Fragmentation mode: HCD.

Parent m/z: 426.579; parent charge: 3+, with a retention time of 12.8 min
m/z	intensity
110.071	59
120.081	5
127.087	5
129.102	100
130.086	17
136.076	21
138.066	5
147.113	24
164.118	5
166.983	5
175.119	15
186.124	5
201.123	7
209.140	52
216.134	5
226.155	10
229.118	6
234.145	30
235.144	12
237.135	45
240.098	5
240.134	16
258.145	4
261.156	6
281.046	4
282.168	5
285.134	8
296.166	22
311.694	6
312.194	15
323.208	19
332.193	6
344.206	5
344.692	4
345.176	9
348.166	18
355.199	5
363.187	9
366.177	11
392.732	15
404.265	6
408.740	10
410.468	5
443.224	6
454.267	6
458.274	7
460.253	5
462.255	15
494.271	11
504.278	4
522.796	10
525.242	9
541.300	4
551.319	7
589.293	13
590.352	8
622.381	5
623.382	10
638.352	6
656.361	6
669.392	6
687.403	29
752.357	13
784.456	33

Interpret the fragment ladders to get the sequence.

Precursor m/z 426.579 at 3+ works out to 1276.715 Da neutral mass.

y series, C-terminal end first, starting from the mass of water plus a proton (19.018):
y1 147.113: +128.095 = K
y2 234.145: +87.032 = S
y3 363.187: +129.042 = E
y4 462.255: +99.068 = V
y5 590.352: +128.097 = K
y6 687.403: +97.051 = P
y7 784.456: +97.053 = P
The gap from the last y ion to the whole peptide (MH+) is 493.27, which corresponds to a stretch that the mass alone does not identify

b series, reading in from the N-terminus, initial value a proton (1.007):
b2 237.135: +236.128 = a gap that may be H + V (this step gives no order)
b3 366.177: +129.042 = E
b4 494.271: +128.094 = K

The steps fix (236.128 Da)EKPPKVESK, where a mass stands for residues that they leave open.

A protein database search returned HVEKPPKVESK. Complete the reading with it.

236.128 = HV (calculated 236.127)
Peptide mass: 1276.714 Da (calculated).

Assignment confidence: confident
Peak labels: 110.071 [imm(H)], 129.102 [y1-H2O+], 130.086 [y1-NH3+], 147.113 [y1+], 201.123 [internal VE-CO], 209.140 [a2+], 216.134 [y2-H2O+], 226.155 [internal KP], 229.118 [internal VE], 234.145 [y2+], 237.135 [b2+], 240.134 [internal EK-H2O], 258.145 [internal EK], 296.166 [b5++], 323.208 [internal KPP], 344.206 [y6++], 344.692 [b6++], 345.176 [y3-H2O+], 348.166 [b3-H2O+], 355.199 [internal EKP], 363.187 [y3+], 366.177 [b3+], 392.732 [y7++], 408.740 [b7++], 454.267 [internal VEKP], 458.274 [b8++], 462.255 [y4+], 494.271 [b4+], 522.796 [b9++], 541.300 [internal PKVES], 551.319 [internal PPKVE], 590.352 [y5+], 638.352 [internal PPKVES], 669.392 [y6-H2O+], 687.403 [y6+], 784.456 [y7+]